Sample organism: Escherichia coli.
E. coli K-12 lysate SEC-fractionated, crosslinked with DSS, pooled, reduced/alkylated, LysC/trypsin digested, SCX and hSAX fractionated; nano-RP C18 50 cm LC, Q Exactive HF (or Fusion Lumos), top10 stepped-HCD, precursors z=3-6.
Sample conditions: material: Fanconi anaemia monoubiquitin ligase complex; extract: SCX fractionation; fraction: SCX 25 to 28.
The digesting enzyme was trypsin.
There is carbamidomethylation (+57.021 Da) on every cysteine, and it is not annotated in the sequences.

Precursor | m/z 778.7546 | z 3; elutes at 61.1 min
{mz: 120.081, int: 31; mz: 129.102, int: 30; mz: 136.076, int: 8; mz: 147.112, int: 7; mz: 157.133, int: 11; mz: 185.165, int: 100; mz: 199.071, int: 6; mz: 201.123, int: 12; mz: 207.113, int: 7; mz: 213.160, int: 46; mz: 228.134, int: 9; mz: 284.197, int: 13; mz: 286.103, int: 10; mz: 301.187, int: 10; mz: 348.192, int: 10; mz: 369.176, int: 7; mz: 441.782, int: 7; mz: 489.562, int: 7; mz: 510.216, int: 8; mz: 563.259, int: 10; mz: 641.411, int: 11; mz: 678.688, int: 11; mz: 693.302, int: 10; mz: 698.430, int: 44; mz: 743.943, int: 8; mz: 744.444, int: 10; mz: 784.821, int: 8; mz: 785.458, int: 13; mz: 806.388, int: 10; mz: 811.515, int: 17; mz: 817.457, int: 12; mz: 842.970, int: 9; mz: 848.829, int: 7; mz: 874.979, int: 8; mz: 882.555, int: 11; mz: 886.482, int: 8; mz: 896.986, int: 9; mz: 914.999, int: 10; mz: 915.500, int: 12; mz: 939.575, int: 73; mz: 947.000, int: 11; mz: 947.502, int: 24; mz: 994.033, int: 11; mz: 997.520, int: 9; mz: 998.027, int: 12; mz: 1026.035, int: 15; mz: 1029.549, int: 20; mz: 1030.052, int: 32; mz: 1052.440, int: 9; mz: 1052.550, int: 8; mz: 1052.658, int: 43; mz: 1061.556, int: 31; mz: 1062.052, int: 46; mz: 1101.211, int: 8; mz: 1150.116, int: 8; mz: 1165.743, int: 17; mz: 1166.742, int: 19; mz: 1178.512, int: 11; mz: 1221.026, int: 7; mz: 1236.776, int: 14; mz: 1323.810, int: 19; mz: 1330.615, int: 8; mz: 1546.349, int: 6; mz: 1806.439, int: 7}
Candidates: {"VIAGTGSDM(ox)YSAIIGAIGALRGPK": "very high"}
Calculated mass: 2333.2413 Da | Precursor error: +0.3 ppm | Intensity explained: 75% | Backbone bonds with an ion: 18 of 23 | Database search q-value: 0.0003 | From protein: 2-methylcitrate synthase (prpC, P31660) | Location: 211-234 | Neutral mass: 2333.242 Da
Labelled peaks: 129.102 [y1-H2O] | 136.076 [immonium Y] | 147.112 [y1] | 185.165 [a2] | 213.160 [b2] | 284.197 [b3] | 301.187 [y3] | 441.782 [y9++] | 641.411 [y6] | 698.430 [y7] | 743.943 [y15++] | 744.444 [y15++ iso1] | 785.458 [y16-CH4SO++] | 811.515 [y8] | 817.457 [y16++] | 842.970 [y17-CH4SO++] | 874.979 [y17++] | 882.555 [y9] | 914.999 [y19-CH4SO++] | 915.500 [y19-CH4SO++ iso1] | 939.575 [y10] | 947.000 [y19++] | 947.502 [y19++ iso1] | 994.033 [y21-CH4SO++] | 997.520 [y20++] | 998.027 [y20++ iso1] | 1026.035 [y21++] | 1029.549 [y22-CH4SO++] | 1030.052 [y22-CH4SO++ iso1] | 1052.550 [y22-H2O++] | 1052.658 [y11] | 1061.556 [y22++] | 1062.052 [y22++ iso1] | 1165.743 [y12] | 1166.742 [y12 iso1] | 1236.776 [y13] | 1323.810 [y14]